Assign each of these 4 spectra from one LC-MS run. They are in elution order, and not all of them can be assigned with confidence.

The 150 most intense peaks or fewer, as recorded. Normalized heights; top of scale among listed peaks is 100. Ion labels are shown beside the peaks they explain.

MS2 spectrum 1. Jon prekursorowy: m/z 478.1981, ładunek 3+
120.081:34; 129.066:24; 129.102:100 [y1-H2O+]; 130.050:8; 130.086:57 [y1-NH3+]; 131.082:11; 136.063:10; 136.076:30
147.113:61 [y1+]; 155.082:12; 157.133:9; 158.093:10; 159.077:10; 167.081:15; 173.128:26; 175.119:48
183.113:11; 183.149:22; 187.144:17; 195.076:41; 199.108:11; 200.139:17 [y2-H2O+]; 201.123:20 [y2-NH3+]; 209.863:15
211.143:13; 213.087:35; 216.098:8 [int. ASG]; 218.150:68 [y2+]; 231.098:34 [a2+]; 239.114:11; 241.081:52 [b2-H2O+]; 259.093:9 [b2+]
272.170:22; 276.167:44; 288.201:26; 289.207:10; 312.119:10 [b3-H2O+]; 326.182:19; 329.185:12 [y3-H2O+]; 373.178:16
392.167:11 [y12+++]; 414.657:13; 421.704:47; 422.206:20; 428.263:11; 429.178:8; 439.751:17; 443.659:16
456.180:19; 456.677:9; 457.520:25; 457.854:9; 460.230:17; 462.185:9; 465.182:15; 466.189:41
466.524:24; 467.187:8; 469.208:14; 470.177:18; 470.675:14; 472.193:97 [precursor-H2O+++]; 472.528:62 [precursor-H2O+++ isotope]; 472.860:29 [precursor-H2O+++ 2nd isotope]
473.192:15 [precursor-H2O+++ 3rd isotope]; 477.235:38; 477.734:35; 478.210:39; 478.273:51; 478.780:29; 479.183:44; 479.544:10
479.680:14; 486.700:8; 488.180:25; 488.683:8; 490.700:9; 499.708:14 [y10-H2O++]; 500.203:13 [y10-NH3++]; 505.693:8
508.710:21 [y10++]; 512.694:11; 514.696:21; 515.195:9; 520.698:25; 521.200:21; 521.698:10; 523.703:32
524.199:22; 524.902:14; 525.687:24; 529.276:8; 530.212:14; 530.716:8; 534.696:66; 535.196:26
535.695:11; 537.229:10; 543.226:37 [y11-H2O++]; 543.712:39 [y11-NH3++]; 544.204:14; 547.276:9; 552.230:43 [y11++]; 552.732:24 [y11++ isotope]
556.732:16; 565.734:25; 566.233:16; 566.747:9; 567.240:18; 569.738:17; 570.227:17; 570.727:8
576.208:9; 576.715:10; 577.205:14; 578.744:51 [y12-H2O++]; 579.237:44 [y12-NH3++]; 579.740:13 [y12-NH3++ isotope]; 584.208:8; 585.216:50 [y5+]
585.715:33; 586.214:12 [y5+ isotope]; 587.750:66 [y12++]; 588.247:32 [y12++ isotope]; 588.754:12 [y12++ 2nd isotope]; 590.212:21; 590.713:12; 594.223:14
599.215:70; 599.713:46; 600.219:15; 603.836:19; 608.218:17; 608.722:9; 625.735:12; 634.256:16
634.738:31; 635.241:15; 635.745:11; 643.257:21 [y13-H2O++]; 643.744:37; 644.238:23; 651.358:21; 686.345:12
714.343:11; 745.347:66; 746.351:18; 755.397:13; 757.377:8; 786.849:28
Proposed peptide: EEASGSSVTAEEAK + a calcium ion in place of two protons (+37.947 Da) (site open) [40%]

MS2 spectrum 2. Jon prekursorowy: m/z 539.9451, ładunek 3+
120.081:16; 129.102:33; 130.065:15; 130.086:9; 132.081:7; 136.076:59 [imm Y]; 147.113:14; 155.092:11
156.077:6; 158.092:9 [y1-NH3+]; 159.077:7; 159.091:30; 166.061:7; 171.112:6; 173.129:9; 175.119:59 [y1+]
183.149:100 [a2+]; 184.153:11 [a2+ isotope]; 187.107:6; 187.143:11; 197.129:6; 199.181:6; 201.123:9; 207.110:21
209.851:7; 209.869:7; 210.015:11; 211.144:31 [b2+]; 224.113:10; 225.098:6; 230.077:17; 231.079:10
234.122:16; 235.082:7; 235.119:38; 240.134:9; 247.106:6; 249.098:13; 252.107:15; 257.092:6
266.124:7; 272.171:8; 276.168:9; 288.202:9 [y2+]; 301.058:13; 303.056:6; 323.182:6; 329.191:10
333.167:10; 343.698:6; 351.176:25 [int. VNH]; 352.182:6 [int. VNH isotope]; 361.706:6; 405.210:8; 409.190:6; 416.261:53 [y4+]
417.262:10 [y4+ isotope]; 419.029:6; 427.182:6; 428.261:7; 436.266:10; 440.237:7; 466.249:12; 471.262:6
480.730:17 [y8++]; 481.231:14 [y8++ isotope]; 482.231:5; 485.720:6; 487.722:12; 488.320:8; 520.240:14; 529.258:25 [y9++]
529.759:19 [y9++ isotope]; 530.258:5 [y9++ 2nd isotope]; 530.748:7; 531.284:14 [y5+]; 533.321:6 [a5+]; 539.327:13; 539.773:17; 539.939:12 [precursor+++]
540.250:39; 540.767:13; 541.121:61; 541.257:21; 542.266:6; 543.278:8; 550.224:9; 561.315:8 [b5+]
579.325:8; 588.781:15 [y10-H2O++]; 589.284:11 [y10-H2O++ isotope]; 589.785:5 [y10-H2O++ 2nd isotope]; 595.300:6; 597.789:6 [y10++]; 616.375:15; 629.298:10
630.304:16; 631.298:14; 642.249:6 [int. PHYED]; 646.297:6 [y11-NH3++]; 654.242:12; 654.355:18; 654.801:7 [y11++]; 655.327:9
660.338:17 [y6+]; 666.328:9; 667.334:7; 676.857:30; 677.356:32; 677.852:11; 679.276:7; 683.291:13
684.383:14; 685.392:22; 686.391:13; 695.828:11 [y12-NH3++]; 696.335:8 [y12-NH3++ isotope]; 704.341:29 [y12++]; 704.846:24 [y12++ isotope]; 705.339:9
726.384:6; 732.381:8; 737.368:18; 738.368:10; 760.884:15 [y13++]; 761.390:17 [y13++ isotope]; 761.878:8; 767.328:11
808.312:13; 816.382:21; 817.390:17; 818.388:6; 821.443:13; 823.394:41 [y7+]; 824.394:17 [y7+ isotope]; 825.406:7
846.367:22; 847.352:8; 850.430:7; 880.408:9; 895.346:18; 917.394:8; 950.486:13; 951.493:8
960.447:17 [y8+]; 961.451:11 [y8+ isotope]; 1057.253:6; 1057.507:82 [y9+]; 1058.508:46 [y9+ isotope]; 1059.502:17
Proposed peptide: PIVNHPHYEDAGLR [99%]
Calculated monoisotopic mass: 1616.8059 Da
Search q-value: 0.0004
Protein: Protein C-mannosyl-transferase DPY19L1 (DPY19L1, Q2PZI1)
Taxon: Homo sapiens

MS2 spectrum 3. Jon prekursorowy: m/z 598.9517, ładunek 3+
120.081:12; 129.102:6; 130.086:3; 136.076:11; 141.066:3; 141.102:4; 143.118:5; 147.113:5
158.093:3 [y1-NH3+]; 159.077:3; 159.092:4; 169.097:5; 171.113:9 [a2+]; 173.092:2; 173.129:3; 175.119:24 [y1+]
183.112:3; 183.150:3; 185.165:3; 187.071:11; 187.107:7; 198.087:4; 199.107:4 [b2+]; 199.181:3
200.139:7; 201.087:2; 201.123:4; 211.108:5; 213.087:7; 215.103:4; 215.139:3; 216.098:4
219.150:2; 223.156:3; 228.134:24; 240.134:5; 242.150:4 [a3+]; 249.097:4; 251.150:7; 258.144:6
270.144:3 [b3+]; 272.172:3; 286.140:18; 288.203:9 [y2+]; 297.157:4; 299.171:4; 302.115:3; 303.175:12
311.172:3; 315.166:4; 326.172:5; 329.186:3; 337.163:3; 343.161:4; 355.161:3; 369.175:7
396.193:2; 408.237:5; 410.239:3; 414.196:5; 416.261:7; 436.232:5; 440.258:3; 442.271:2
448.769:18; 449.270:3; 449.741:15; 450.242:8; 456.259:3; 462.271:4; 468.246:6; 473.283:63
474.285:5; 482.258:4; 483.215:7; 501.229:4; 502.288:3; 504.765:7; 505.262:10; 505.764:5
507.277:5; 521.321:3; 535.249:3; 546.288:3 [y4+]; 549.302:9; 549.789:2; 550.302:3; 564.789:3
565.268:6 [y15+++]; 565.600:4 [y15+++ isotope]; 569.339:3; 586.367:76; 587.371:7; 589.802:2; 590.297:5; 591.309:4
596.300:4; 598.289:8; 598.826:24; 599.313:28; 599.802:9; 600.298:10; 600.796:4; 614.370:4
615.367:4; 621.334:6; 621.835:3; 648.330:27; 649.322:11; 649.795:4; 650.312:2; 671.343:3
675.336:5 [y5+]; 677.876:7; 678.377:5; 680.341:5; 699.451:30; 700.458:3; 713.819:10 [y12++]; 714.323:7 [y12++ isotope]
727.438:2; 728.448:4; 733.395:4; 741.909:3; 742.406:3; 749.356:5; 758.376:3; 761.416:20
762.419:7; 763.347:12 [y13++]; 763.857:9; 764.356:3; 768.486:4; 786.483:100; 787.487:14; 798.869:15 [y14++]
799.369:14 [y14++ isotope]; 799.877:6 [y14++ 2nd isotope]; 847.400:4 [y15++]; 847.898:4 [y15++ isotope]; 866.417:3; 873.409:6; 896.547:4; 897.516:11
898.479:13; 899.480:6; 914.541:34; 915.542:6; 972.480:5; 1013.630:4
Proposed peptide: TPAVEGLTEAEEEELR and a sodium ion in place of a proton (+21.982 Da), position not fixed by the fragments [35%]

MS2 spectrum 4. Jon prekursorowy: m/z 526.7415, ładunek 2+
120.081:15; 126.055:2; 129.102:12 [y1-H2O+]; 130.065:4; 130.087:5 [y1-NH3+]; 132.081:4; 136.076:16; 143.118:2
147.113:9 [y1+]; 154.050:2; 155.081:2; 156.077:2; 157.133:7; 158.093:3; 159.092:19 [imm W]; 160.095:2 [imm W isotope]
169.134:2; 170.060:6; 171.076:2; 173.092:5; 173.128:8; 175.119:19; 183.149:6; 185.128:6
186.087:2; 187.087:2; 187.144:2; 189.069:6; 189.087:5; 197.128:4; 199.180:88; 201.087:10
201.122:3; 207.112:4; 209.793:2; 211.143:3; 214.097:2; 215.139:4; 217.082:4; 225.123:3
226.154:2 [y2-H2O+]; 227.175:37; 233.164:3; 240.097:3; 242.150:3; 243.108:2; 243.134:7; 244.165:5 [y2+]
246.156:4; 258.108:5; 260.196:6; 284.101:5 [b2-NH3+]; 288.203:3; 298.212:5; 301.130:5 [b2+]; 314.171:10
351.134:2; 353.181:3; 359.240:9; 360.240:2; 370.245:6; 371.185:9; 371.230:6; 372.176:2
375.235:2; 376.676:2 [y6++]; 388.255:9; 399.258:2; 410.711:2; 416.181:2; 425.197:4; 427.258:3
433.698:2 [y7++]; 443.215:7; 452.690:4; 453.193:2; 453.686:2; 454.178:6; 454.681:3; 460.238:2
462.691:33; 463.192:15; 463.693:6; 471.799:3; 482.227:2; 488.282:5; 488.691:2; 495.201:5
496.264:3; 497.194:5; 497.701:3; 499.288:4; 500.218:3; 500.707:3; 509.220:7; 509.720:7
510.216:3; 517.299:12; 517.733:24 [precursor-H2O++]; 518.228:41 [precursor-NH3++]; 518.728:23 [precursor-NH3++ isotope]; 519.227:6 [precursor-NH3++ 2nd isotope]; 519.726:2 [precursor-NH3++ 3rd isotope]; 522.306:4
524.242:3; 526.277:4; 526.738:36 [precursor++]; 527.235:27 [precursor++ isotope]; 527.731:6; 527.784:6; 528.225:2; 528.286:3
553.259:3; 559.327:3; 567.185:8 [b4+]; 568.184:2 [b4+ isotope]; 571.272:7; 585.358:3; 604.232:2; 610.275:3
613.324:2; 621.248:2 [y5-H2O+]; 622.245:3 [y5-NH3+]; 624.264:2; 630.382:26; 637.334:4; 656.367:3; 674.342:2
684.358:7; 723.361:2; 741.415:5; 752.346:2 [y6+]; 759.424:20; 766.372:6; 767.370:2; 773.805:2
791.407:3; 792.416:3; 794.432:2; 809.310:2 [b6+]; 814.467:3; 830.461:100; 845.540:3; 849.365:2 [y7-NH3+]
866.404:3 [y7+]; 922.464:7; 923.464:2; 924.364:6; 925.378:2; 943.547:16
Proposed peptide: WNLDELPK plus a calcium ion in place of two protons (+37.947 Da), site not determined [55%]

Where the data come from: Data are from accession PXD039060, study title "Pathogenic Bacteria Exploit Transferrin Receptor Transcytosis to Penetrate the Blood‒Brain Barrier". The biological source of the sample is Homo sapiens. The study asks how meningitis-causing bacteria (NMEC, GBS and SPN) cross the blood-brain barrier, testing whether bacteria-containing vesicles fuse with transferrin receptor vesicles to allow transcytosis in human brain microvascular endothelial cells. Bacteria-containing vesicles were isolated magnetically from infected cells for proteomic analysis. Conditions of this sample: strain: HBMEC (human brain microvascular endothelial cells). The peptides come from proteins digested with trypsin. Mass spectrometer: Q Exactive HF. Fragmentation method: HCD.